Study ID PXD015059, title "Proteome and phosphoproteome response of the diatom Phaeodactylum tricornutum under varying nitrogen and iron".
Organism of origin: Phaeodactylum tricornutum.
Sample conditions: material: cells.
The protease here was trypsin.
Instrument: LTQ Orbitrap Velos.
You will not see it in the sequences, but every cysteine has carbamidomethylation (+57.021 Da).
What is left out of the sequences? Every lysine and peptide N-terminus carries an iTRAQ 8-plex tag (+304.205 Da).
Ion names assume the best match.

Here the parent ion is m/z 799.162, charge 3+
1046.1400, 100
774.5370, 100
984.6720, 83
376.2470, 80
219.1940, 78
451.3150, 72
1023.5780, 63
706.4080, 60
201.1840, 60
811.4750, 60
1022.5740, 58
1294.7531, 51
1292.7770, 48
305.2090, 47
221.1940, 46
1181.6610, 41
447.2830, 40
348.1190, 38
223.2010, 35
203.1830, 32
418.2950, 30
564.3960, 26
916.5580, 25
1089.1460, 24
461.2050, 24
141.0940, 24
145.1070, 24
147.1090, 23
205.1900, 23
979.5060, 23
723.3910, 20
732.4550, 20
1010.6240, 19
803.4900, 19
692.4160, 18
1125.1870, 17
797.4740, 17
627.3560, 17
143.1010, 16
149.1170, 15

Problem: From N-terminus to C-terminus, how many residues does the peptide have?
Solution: The peptide has 14 residues.

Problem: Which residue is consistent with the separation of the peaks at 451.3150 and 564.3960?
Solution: gap=113.0810; residue=leucine or isoleucine (L/I); residue mass=113.0841

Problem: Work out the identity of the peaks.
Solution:
451.3150 y1
564.3960 y2
774.5370 y4
984.6720 y6
1010.6240 y13 2+
376.2470 b1
447.2830 b2
723.3910 b4
979.5060 b7
706.4080 b8 2+
811.4750 b10 2+
916.5580 b12 2+
305.2090 intact tag

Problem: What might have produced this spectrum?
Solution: AAFEAANKPLPILK 99%

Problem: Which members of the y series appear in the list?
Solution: y1, y2, y4, y6 and y13.

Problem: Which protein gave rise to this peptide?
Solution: Homoserine kinase (PHATRDRAFT_46461, B7G1B0), residues 160 to 173.

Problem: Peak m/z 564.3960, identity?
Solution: m/z 564.3960 is labelled y2, which refers to the last 2 residues (LK), charge 1+.

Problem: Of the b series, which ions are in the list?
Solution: b1, b2, b4, b7, b8, b10 and b12.